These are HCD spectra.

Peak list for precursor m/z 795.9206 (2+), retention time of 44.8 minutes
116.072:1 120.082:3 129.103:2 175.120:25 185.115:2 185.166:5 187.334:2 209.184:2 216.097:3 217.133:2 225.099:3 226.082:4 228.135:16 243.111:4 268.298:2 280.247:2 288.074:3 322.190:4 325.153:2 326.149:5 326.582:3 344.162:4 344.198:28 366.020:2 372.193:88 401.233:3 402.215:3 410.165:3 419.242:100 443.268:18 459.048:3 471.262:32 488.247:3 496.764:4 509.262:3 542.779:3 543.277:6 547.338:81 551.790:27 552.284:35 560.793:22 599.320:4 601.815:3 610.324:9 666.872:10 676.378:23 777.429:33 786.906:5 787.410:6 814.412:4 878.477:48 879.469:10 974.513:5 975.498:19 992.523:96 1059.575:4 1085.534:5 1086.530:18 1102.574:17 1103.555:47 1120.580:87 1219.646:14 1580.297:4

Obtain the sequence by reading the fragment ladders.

The 2+ precursor at m/z 795.9206 corresponds to a neutral mass of 1589.827 Da.

Reading from the C-terminal end, the y series starts at water plus a proton (19.018):
y1 175.120: +156.102 = R
y2 322.190: +147.070 = F
y3 419.242: +97.052 = P
y4 547.338: +128.096 = K
y5 676.378: +129.040 = E
y6 777.429: +101.051 = T
y7 878.477: +101.048 = T
y8 992.523: +114.046 = N
y9 1120.580: +128.057 = Q
y10 1219.646: +99.066 = V
From: last y ion; to: whole peptide (MH+); difference: 371.19 = an unread stretch

b series, N-terminal end first, starting from the mass of a proton (1.007):
b(n) 372.193: +371.186 = an unread stretch
b(n) 471.262: +99.069 = V
b(n) 599.320: +128.058 = Q
b(n) 814.412: +215.092 = tentatively N + T, or Q + S, order unknown

Partial sequence: {371.186}VQNTTEKPFR.

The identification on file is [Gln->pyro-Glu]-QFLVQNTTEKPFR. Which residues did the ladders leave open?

[Gln->pyro-Glu]-QFL weighs 371.185, for the gap of 371.186.
The peptide's calculated mass is 1589.820 Da.

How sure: 99%
Assigned peaks:
ion	m/z
y1	175.120
y2	322.190
y3	419.242
y4	547.338
y5	676.378
y6	777.429
y7	878.477
y8	992.523
y8^2	496.764
y9	1120.580
y9^2	560.793
y10	1219.646
y10^2	610.324
y11^2	666.872
b3	372.193
b4	471.262
b5	599.320
b7	814.412
y3-H2O	401.233
y3-NH3	402.215
y8-H2O	974.513
y8-NH3	975.498
y8-NH3^2	488.247
y9-H2O	1102.574
y9-NH3	1103.555
y9-H2O^2	551.790
y9-NH3^2	552.284
y10-NH3^2	601.815
a3	344.198
a4	443.268
precursor-NH3^2	787.410
int NT	216.097
int VQ	228.135
int QN	243.111
Imm-F	120.082